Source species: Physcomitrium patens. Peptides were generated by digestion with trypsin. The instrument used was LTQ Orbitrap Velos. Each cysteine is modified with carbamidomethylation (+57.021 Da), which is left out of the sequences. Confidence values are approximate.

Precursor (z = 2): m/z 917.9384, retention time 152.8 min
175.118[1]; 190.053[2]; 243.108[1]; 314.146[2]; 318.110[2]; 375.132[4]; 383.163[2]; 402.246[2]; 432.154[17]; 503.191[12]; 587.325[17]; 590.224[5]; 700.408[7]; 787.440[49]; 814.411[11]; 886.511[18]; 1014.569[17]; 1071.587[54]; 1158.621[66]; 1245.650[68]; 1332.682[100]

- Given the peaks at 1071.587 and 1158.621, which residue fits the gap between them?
  A difference of 87.034 is observed; it matches serine (S), residue mass 87.032.

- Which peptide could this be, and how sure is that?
  (+42.01)-M(+15.99)QGGASSSGGAVSLGQQVR
P(correct): 0.99
Not ruled out: none

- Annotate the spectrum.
  175.118 = y1, 190.053 = b1, 243.108 = int QGG, 314.146 = int GQQ, 318.110 = b2, 375.132 = b3, 402.246 = y3, 432.154 = b4, 503.191 = b5, 587.325 = y5, 590.224 = b6, 700.408 = y6, 787.440 = y7, 814.411 = y18-H2O²⁺, 886.511 = y8, 1014.569 = y10, 1071.587 = y11, 1158.621 = y12, 1245.650 = y13, 1332.682 = y14

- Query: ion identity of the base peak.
  Ion y14 is the peak at m/z 1332.682: the last 14 residues (SSSGGAVSLGQQVR), charge 1+.